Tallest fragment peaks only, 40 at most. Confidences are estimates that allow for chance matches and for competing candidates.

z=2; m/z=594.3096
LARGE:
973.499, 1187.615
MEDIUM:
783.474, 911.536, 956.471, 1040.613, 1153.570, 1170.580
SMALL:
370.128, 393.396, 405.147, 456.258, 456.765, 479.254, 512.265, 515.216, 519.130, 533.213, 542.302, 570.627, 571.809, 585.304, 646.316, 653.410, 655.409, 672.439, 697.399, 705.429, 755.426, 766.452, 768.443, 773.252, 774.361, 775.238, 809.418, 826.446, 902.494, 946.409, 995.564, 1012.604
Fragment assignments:
* 973.499 = y8
* 911.536 = b8
* 783.474 = b7
* 956.471 = y8-NH3
* 655.409 = b6
* 515.216 = y4-H2O
* 533.213 = y4
* 646.316 = y5
* 585.304 = parent-H2O²⁺
* 774.361 = y6
* 766.452 = b7-NH3
Best candidate: TLAKQLQQEE
ID confidence: 0.99
Formula: C50H86N14O19
Theoretical neutral mass: 1186.6194 Da
Precursor mass error: -12.4 ppm
Share of listed intensity explained: 38%
Source protein: Protein lilliputian (spat-2, A0A1I6CM95)
Position in protein: 649-658
Protein's organism: Caenorhabditis elegans
Precursor neutral mass: 1186.605 Da

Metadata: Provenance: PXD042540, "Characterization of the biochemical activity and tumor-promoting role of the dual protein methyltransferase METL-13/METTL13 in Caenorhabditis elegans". The sample was taken from Caenorhabditis elegans. Mixed-stage worm extracts; EEF-1A enriched on strong cation exchange spin columns, gel band (~50 kDa) excised, in-gel chymotrypsin or Glu-C digestion, C18 desalting; nanoLC-MS/MS on Q Exactive or timsTOF Pro. The proteins had been digested by Glu-C.